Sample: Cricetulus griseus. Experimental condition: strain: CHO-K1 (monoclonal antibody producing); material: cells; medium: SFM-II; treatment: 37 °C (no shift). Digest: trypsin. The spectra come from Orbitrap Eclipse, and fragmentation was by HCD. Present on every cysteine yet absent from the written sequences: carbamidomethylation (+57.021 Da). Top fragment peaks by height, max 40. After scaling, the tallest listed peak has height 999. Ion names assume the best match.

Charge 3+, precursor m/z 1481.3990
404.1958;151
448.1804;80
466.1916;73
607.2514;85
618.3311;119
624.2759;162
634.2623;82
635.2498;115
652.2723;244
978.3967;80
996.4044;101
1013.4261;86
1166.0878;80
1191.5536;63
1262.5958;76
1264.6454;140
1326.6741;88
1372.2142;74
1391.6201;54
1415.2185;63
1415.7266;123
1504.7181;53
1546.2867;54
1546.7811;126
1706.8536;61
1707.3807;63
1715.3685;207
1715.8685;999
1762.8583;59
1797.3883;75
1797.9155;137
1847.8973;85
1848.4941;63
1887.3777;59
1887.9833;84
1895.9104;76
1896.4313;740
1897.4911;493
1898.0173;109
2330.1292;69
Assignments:
652.2723: b5
1715.3685: y31++
624.2759: a5
404.1958: y3
1546.7811: y28++ isotope
1415.7266: y26++ isotope
618.3311: y5
635.2498: b5-NH3
996.4044: b8-NH3
1013.4261: b8
634.2623: b5-H2O
448.1804: b4-H2O
1262.5958: y11
466.1916: b4
1415.2185: y26++
1191.5536: y10
1706.8536: y31-NH3++
1391.6201: y12
1546.2867: y28++
1504.7181: y13
Proposed peptides:
#1 TYSNWPTYPQLYVSGELIGGLDIIKELEASEELDTICPK (fairly high)
Elemental formula: C201H309N45O66S; Mass error: -3.9 ppm; Bonds covered: 11 of 38; Neutral mass: 4441.175 Da